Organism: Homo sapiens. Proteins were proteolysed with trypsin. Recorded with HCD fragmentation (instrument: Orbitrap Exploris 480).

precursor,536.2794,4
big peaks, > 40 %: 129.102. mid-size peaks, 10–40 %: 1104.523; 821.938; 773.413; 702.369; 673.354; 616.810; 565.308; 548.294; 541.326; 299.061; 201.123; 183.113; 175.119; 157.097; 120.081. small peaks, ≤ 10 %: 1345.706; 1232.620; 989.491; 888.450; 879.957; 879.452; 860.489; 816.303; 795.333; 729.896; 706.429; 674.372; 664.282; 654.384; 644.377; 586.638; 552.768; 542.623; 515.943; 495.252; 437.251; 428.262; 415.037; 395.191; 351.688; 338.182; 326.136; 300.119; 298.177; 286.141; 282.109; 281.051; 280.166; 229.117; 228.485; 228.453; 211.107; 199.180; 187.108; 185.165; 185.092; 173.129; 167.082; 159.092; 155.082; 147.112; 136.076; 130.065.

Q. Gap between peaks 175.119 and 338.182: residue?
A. For a gap of 163.063, the match is tyrosine (Y), with residue mass 163.063.

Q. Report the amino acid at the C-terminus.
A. Arginine [R].

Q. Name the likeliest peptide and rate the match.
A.
1. GVEVDPSLIKDTWHQVYR	almost certain, 99%

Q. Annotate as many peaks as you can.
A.
* 175.12 = y1
* 338.18 = y2
* 437.25 = y3
* 565.31 = y4
* 702.37 = y5
* 351.69 = y5 2+
* 888.45 = y6
* 989.49 = y7
* 495.25 = y7 2+
* 1104.52 = y8
* 552.77 = y8 2+
* 1232.62 = y9
* 616.81 = y9 2+
* 1345.71 = y10
* 673.35 = y10 2+
* 729.90 = y11 2+
* 773.41 = y12 2+
* 515.94 = y12 3+
* 821.94 = y13 2+
* 548.29 = y13 3+
* 879.45 = y14 2+
* 586.64 = y14 3+
* 157.10 = b2
* 286.14 = b3
* 129.10 = a2
* 167.08 = PS-H2O internal
* 173.13 = SL-CO internal
* 183.11 = SL-H2O internal
* 185.09 = PS internal
* 201.12 = SL internal
* 211.11 = VE-H2O internal
* 229.12 = VE internal
* 280.17 = PSL-H2O internal
* 282.11 = DPS-H2O internal
* 298.18 = PSL internal
* 300.12 = DPS internal
* 654.38 = PSLIKD internal
* 136.08 = immonium Y
* 159.09 = immonium W
* 879.96 = y14 2+ iso1

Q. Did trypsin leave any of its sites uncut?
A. It contains 1, located after K10.

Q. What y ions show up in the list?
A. y1, y2, y3, y4, y5, y6, y7, y8, y9, y10, y11, y12, y13 and y14.

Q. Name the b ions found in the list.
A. b2 and b3.